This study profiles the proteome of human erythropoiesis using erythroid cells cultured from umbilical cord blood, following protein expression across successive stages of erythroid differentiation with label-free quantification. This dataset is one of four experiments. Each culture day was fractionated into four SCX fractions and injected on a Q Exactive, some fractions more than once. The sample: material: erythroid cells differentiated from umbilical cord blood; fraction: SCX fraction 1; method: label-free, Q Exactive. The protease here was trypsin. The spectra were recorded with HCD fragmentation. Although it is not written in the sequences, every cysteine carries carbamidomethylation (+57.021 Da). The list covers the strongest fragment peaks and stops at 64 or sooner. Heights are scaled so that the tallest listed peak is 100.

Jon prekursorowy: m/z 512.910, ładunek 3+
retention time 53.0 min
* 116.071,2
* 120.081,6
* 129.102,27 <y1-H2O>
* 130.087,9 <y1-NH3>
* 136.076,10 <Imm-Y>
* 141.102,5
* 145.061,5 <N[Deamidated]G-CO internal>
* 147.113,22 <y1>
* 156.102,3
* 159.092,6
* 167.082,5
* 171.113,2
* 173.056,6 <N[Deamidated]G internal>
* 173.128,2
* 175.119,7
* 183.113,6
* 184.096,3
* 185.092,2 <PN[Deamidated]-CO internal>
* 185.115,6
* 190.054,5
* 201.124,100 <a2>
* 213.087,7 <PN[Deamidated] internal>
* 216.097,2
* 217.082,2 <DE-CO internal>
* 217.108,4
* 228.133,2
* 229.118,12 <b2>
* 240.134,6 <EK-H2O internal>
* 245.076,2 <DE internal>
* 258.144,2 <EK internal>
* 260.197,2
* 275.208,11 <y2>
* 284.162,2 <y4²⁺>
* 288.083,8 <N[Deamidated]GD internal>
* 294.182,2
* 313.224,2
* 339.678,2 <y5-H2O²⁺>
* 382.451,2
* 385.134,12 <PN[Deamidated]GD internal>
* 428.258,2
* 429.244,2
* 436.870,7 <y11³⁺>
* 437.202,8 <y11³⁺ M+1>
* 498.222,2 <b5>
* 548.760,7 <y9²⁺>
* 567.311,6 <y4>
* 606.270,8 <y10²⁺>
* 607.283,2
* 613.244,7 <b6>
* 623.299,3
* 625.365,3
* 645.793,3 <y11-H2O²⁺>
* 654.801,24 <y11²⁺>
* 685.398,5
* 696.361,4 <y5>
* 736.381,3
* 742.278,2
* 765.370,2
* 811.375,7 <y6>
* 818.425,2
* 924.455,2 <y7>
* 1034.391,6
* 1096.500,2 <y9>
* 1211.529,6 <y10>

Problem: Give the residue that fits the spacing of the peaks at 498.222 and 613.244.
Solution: The residue matching the gap of 115.022 is aspartate (D), residue mass 115.027.

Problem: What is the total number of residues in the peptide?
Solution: Peptide length = 13 residues.

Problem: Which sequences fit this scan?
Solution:
1. DLPN[Deamidated]GDIDEYEKK | 99%